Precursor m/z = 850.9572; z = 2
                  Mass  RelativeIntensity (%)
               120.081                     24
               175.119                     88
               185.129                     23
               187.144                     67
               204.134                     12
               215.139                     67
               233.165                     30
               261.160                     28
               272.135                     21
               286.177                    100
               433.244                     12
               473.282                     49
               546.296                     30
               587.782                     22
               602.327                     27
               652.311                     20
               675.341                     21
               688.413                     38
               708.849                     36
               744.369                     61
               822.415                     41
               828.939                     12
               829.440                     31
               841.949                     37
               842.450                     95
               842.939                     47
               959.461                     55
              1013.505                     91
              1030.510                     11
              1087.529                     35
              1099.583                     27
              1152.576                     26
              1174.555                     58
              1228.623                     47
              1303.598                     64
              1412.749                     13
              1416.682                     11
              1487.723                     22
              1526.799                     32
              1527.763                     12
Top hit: LFATVRPQGEELANR
Confidence in the match: confident, 99%
Mods: none | Molecular formula: C74H121N23O23 | Theoretical neutral mass: 1699.9006 Da | Precursor mass error: -0.4 ppm | Bond coverage: 7 of 14 | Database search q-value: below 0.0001 | Protein: ATP-dependent zinc metalloprotease FtsH (ftsH, A1AZV8) | Residues: 69-83 | Taxon: Paracoccus denitrificans | Observed mass: 1699.900 Da | Residues the ladder does not order: L1-F2, A3-T4, V5-R6, P7-E10, L12-A13
Peak annotations: y1 175.119; y4 473.282; y5 602.327; y9 1013.505; b2 261.160; b4 433.244; b6 688.413; b10 1099.583; b11 1228.623; b13 1412.749; b14 1526.799; y2-NH3 272.135; y10-NH3 1152.576; a2 233.165; precursor-H2O²⁺ 841.949; precursor-NH3²⁺ 842.450; int. LA 185.129; immonium F 120.081
Likely also present: TIAIESGAHFEGSVQR (2+, m/z 851.43): b2 215.139; b3 286.177; y5 546.296; y6 675.341; y7 822.415; y9 1030.510; y10 1087.529; y11 1174.555; y12 1303.598; y13 1416.682; y14 1487.723

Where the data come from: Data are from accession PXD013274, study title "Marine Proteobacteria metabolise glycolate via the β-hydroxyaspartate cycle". Sample species: Paracoccus denitrificans PD1222. Sample conditions: strain: PD1222; material: cells; time: mid-exponential phase; extract: SDS lysate, tryptic peptides (SP3). Protease for the digest: trypsin. The data come from Q Exactive.